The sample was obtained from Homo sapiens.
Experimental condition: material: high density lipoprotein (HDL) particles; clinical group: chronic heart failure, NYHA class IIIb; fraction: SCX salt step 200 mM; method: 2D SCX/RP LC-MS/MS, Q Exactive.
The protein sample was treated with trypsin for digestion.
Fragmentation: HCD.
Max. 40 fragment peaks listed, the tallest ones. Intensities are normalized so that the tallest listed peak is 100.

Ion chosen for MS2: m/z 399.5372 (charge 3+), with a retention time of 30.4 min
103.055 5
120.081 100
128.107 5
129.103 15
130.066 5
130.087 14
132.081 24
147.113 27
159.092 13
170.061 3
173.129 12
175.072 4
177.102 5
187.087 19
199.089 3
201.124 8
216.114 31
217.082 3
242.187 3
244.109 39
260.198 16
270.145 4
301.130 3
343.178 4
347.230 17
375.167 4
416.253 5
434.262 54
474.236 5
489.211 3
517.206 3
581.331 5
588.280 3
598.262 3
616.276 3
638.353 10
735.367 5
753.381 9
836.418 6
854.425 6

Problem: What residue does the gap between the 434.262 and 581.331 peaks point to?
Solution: For a gap of 147.069, the match is phenylalanine (F), with residue mass 147.068.

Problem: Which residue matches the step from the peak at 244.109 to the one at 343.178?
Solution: The gap equals 99.069 and corresponds to valine (V), which has a residue mass of 99.068.

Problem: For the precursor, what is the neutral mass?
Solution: 1195.590 Da, found by subtracting 1.00728 from the m/z and multiplying the difference by 3.

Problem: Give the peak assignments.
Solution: 147.113 y1, 260.198 y2, 347.230 y3, 434.262 y4, 581.331 y5, 638.353 y6, 753.381 y7, 854.425 y8, 244.109 b2, 343.178 b3, 616.276 b6, 129.103 y1-H2O, 130.087 y1-NH3, 242.187 y2-H2O, 416.253 y4-H2O, 735.367 y7-H2O, 836.418 y8-H2O, 598.262 b6-H2O, 216.114 a2, 588.280 a6, 173.129 VT-CO internal, 175.072 SS internal, 201.124 VT internal, 217.082 TD internal, 120.081 F immonium, 159.092 W immonium

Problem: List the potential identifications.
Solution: {"GWVTDGFSSLK": "99%"}

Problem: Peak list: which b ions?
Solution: b2, b3 and b6.

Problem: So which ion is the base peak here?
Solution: Identity of m/z 120.081: F immonium - the immonium ion of phenylalanine.

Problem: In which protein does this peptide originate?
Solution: Apolipoprotein C-III (APOC3, P02656), residues 61 to 71.